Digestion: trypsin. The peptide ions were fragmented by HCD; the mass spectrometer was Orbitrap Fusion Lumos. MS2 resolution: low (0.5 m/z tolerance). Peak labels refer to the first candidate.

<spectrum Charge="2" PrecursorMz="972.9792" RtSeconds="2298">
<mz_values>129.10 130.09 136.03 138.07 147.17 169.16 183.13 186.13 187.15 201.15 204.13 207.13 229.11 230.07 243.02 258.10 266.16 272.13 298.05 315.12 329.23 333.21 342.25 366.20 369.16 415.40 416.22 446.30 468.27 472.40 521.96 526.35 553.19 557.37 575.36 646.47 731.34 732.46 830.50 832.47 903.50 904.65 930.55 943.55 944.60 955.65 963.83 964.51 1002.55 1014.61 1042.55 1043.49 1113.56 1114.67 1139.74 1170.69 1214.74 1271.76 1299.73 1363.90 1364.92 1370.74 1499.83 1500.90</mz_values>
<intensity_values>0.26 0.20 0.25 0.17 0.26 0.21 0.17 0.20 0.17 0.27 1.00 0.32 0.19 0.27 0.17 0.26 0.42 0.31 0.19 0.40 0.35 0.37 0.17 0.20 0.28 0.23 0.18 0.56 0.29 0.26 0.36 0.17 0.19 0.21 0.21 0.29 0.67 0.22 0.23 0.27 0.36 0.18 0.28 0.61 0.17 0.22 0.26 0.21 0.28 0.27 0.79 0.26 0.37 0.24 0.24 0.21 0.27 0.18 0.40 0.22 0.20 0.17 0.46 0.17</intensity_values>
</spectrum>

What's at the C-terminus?
Residue: lysine (K).

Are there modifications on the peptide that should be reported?
No modifications to list.

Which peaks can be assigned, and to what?
147.17: y1 +K | 204.13: y2 +G | 333.21: y3 +E | 446.30: y4 +L | 575.36: y5 +E | 646.47: y6 +A | 832.47: y8 +GE | 903.50: y9 +A | 1002.55: y10 +V | 1214.74: y12 +VL | 329.23: b3 +GRD | 416.22: b4 +S | 731.34: b7 +EAD | 830.50: b8 +V | 943.55: b9 +L | 472.40: b9++ | 1042.55: b10 +V | 521.96: b10++ | 1113.56: b11 +A | 1170.69: b12 +G | 1299.73: b13 +E | 1370.74: b14 +A | 1499.83: b15 +E | 129.10: y1-H2O | 1014.61: a10 | 186.13: a2 or y2-H2O | 557.37: y5-H2O or b11++ | 963.83: precursor-H2O++ | 732.46: b7 M+1 | 904.65: y9 M+1 | 944.60: b9 M+1 | 1043.49: b10 M+1 | 1114.67: b11 M+1 | 1500.90: b15 M+1

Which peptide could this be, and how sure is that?
GRDSEADVLVAGEAELEGK
Assignment confidence: very high, 99%